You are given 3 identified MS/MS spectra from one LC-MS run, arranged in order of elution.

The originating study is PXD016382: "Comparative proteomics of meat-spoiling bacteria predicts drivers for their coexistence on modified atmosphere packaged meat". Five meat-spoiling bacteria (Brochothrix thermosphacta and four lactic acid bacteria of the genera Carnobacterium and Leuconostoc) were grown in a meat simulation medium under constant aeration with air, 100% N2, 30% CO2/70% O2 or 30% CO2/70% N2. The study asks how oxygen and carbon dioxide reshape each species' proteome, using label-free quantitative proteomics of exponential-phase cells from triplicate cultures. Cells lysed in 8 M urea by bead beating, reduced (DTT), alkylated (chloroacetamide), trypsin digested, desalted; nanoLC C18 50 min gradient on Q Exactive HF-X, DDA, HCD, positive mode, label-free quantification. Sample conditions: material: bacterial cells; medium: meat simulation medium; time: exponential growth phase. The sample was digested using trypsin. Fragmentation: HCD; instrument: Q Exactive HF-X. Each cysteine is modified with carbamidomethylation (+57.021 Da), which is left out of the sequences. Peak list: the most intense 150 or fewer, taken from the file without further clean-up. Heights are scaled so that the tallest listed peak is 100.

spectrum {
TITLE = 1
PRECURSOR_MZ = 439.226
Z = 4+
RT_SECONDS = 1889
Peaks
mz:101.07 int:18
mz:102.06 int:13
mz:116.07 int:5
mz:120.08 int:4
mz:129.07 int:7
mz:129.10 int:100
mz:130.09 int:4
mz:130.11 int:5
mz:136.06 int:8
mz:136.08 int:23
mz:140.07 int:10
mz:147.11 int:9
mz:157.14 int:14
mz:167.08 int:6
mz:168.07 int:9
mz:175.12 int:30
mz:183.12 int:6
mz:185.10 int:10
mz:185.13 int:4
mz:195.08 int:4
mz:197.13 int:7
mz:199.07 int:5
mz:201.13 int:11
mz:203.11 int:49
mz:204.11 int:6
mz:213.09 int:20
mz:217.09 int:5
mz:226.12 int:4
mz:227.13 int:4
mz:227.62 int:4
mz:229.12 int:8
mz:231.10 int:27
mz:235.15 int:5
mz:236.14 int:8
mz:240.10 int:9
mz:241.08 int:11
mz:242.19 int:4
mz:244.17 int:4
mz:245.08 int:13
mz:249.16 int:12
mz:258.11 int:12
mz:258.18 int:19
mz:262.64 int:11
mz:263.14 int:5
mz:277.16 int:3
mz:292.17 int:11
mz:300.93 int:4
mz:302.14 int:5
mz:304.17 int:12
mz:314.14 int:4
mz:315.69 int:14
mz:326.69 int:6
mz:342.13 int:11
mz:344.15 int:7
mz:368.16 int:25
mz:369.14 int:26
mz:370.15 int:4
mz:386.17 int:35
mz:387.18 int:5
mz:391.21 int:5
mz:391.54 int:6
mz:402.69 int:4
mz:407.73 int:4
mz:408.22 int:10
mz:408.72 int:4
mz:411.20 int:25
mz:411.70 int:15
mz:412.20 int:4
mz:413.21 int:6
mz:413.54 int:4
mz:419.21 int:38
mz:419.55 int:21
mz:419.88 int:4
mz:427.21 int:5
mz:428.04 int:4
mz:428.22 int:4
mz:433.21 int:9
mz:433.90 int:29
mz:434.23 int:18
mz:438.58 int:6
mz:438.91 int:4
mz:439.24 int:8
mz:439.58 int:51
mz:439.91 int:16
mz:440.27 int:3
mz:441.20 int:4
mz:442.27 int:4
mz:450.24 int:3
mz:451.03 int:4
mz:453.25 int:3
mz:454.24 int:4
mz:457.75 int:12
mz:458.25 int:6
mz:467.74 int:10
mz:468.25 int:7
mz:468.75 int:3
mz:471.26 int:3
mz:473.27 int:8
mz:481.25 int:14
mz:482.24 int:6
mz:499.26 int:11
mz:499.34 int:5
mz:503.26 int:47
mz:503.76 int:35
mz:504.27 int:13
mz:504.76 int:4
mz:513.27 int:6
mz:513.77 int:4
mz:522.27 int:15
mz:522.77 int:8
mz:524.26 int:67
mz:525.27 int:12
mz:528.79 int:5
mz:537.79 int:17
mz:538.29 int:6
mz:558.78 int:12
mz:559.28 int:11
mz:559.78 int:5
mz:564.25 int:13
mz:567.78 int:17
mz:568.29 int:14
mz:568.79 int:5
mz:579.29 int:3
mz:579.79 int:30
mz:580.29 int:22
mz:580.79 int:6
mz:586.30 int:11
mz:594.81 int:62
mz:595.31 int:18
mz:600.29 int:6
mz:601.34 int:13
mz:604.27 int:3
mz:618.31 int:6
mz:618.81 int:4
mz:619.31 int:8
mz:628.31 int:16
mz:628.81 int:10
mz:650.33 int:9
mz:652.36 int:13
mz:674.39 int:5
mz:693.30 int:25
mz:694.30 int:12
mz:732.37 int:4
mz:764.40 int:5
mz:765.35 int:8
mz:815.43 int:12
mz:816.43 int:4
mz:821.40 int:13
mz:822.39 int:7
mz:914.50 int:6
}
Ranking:
  QEQIPN[Deamidated]EVYKPHDR	very likely
Modified residues: deamidation on N6
From protein: Transcription termination/antitermination protein NusA (nusA, A0AAW8R895)
Position in protein: 164-177
Residues the ladder does not order: Q1-E2, H12-D13
Identified fragments: 175.12 y1, 427.21 y3, 524.26 y4, 262.64 y4(2+), 652.36 y5, 326.69 y5(2+), 815.43 y6, 408.22 y6(2+), 914.50 y7, 457.75 y7(2+), 522.27 y8(2+), 579.79 y9(2+), 628.31 y10(2+), 419.21 y10(3+), 258.11 b2, 386.17 b3, 499.26 b4, 513.27 y8-H2O(2+), 619.31 y10-H2O(2+), 240.10 b2-H2O, 241.08 b2-NH3, 368.16 b3-H2O, 369.14 b3-NH3, 481.25 b4-H2O, 579.29 b5-NH3, 101.07 a1, 471.26 a4, 342.13 int PN[Deamidated]E, 344.15 int N[Deamidated]EV, 441.20 int PN[Deamidated]EV, 604.27 int PN[Deamidated]EVY, 732.37 int PN[Deamidated]EVYK, 102.06 immonium E, 136.08 immonium Y, 263.14 y4(2+) 13C, 370.15 b3-NH3 13C, 387.18 b3 13C, 408.72 y6(2+) 13C, 419.55 y10(3+) 13C, 419.88 y10(3+) 13C2, 458.25 y7(2+) 13C, 513.77 y8-H2O(2+) 13C, 522.77 y8(2+) 13C, 525.27 y4 13C, 580.29 y9(2+) 13C, 580.79 y9(2+) 13C2, 628.81 y10(2+) 13C, 816.43 y6 13C

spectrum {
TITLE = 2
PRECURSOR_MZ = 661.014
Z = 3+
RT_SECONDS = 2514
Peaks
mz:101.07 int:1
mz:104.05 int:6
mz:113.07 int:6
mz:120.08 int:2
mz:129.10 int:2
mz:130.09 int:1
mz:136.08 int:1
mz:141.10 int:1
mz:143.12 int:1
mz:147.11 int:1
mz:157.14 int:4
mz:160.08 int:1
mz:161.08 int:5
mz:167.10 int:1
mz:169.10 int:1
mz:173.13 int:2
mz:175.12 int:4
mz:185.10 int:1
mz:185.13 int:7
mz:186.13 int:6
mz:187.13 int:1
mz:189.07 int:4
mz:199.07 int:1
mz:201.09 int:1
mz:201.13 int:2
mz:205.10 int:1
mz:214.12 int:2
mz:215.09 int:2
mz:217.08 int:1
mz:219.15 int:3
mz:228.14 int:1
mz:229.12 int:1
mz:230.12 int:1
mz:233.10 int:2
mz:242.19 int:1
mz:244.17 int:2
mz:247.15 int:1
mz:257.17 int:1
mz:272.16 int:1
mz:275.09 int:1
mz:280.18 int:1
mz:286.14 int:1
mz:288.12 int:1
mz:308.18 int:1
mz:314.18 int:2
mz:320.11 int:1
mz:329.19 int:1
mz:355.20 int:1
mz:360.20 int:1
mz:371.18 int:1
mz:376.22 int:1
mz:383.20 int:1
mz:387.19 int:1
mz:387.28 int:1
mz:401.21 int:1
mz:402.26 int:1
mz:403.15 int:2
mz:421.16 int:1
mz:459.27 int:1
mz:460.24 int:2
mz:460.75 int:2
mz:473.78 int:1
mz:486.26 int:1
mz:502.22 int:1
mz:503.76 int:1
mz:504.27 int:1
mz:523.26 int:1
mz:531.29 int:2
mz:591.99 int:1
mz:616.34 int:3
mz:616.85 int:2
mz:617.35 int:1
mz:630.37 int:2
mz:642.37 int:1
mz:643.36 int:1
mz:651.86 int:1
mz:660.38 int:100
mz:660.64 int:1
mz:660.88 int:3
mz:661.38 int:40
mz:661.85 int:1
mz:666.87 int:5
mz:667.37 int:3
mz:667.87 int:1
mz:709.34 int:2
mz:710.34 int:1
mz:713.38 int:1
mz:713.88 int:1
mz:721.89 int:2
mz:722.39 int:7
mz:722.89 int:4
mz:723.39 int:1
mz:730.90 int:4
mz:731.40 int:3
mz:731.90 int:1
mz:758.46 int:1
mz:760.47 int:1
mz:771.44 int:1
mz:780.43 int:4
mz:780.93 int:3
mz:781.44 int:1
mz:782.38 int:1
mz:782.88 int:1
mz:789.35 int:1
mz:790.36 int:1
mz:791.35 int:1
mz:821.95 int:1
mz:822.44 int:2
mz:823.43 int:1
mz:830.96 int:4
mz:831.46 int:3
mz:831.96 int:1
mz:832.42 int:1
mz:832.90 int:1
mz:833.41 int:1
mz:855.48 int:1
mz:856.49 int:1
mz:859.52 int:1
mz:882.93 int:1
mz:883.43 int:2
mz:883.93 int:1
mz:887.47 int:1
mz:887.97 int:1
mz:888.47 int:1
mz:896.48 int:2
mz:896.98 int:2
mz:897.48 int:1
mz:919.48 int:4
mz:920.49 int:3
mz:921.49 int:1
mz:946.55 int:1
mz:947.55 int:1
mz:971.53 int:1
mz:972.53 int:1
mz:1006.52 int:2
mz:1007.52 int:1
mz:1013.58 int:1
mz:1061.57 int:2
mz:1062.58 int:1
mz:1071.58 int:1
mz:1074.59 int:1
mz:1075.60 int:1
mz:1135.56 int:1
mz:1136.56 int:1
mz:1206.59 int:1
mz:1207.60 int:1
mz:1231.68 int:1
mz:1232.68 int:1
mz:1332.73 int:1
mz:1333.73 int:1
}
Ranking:
  GMMTVQTGIDSTKVEQVR as its M+1 isotope	near certain
Modified residues: none
Residues the ladder does not order: G1-M2, G8-I9, E15-V17
Identified fragments: 175.12 y1, 531.29 y4, 630.37 y5, 758.46 y6, 859.52 y7, 946.55 y8, 473.78 y8(2+), 1061.57 y9, 1231.68 y11, 616.34 y11(2+), 1332.73 y12, 666.87 y12(2+), 730.90 y13(2+), 780.43 y14(2+), 830.96 y15(2+), 896.48 y16(2+), 189.07 b2, 320.11 b3, 421.16 b4, 257.17 y2-NH3, 721.89 y13-H2O(2+), 722.39 y13-NH3(2+), 771.44 y14-H2O(2+), 821.95 y15-H2O(2+), 822.44 y15-NH3(2+), 887.47 y16-H2O(2+), 403.15 b4-H2O, 502.22 b5-H2O, 161.08 a2, 173.13 int TV-CO, 201.13 int TV, 205.10 int MT-CO, 215.09 int MT-H2O, 228.14 int VQ, 229.12 int ID, 230.12 int QT, 233.10 int MT, 272.16 int TGI, 286.14 int GID, 329.19 int TVQ, 387.19 int TGID, 101.07 immonium Q, 104.05 immonium M, 616.85 y11(2+) 13C, 617.35 y11(2+) 13C2, 667.37 y12(2+) 13C, 667.87 y12(2+) 13C2, 722.89 y13-NH3(2+) 13C, 723.39 y13-NH3(2+) 13C2, 731.40 y13(2+) 13C, 731.90 y13(2+) 13C2, 780.93 y14(2+) 13C, 781.44 y14(2+) 13C2, 831.46 y15(2+) 13C, 831.96 y15(2+) 13C2, 887.97 y16-H2O(2+) 13C, 888.47 y16-H2O(2+) 13C2, 896.98 y16(2+) 13C, 897.48 y16(2+) 13C2, 947.55 y8 13C, 1062.58 y9 13C, 1232.68 y11 13C, 1333.73 y12 13C

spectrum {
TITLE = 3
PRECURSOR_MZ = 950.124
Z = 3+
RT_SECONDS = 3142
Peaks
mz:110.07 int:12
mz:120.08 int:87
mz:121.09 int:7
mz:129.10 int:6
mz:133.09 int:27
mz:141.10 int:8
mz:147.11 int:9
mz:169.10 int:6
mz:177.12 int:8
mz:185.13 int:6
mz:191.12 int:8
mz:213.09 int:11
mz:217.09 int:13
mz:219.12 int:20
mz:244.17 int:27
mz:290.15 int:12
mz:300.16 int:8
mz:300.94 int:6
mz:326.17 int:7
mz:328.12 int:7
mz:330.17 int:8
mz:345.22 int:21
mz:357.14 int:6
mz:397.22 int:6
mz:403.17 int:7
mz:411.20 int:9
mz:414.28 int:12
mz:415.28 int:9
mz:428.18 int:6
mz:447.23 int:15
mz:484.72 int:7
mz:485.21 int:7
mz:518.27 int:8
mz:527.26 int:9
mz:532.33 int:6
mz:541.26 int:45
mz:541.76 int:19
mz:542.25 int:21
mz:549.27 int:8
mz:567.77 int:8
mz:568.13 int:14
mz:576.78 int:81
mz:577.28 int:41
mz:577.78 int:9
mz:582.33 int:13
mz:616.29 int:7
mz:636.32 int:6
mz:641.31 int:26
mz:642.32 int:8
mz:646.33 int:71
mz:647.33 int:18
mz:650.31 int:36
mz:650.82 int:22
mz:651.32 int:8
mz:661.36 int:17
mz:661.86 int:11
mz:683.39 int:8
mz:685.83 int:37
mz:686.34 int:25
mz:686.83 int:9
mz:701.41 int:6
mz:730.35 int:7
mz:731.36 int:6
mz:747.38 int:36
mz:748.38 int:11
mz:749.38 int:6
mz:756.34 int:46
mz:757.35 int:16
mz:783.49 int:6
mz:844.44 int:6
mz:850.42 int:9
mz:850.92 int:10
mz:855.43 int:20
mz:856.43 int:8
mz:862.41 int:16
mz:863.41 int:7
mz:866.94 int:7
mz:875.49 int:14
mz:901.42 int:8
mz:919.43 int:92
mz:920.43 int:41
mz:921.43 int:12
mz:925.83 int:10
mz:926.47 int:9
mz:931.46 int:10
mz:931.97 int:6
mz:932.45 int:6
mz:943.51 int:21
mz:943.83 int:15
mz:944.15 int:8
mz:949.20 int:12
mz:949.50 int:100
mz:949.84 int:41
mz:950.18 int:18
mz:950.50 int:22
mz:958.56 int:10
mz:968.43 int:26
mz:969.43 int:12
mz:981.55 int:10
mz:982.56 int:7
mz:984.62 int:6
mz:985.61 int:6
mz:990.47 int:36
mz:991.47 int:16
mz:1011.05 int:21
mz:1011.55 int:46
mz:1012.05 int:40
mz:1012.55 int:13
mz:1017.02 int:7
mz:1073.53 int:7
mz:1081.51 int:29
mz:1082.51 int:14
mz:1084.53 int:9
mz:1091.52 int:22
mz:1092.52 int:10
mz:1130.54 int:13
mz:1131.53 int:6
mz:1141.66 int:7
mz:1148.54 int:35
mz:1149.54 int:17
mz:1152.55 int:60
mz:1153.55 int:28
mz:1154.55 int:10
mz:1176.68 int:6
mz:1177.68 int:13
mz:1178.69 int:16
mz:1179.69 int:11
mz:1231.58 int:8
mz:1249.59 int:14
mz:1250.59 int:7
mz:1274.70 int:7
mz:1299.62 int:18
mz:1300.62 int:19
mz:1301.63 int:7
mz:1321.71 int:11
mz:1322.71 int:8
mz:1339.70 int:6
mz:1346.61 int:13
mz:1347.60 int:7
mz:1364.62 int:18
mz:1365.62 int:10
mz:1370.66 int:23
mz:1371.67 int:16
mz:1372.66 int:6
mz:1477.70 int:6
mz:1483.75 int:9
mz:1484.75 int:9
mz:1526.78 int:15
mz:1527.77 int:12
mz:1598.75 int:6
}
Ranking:
  TATHMVDPDIAFALDTGTAGDTPGM[Oxidation]TPK as its M+1 isotope	very likely
  TATHMVDPDIAFALDTGTAGDTP[Oxidation]GMTPK as its M+1 isotope	long shot
The doubt is over which residue is modified.
Modified residues: oxidation on M25
From protein: M42 family metallopeptidase (MX635_07650, A0AAW8RF50)
Position in protein: 222-249
Residues the ladder does not order: T1-H4, P8-D9, P23-M25
Identified fragments under the best match: 147.11 y1, 244.17 y2, 345.22 y3, 646.33 y6, 747.38 y7, 862.41 y8, 919.43 y9, 990.47 y10, 1091.52 y11, 1148.54 y12, 1249.59 y13, 1364.62 y14, 1477.70 y15, 411.20 b4, 542.25 b5, 641.31 b6, 756.34 b7, 968.43 b9, 484.72 b9(2+), 1081.51 b10, 541.26 b10(2+), 1152.55 b11, 576.78 b11(2+), 1299.62 b12, 650.31 b12(2+), 1370.66 b13, 685.83 b13(2+), 1483.75 b14, 850.42 b16(2+), 129.10 y1-H2O, 582.33 y6-CH4SO, 683.39 y7-CH4SO, 730.35 y7-NH3, 855.43 y9-CH4SO, 901.42 y9-H2O, 926.47 y10-CH4SO, 1231.58 y13-H2O, 616.29 y13-H2O(2+), 1300.62 y14-CH4SO, 1346.61 y14-H2O, 1484.75 y16-CH4SO, 567.77 b11-H2O(2+), 185.13 int IA, 191.12 int AF-CO, 213.09 int DP, 217.09 int DT, 219.12 int AF, 290.15 int AFA, 300.16 int DIA, 326.17 int PDI, 328.12 int DPD, 330.17 int LDT, 397.22 int PDIA, 403.17 int TPGM[Oxidation], 447.23 int DIAF, 110.07 immonium H, 120.08 immonium F, 121.09 immonium F 13C, 541.76 b10(2+) 13C, 577.28 b11(2+) 13C, 577.78 b11(2+) 13C2, 642.32 b6 13C, 647.33 y6 13C, 650.82 b12(2+) 13C, 651.32 b12(2+) 13C2, 686.34 b13(2+) 13C, 686.83 b13(2+) 13C2, 731.36 y7-NH3 13C, 748.38 y7 13C, 757.35 b7 13C, 850.92 b16(2+) 13C, 856.43 y9-CH4SO 13C, 863.41 y8 13C, 920.43 y9 13C, 921.43 y9 13C2, 969.43 b9 13C, 991.47 y10 13C, 1082.51 b10 13C, 1092.52 y11 13C, 1149.54 y12 13C, 1153.55 b11 13C, 1154.55 b11 13C2, 1250.59 y13 13C, 1301.63 y14-CH4SO 13C, 1365.62 y14 13C, 1371.67 b13 13C, 1372.66 b13 13C2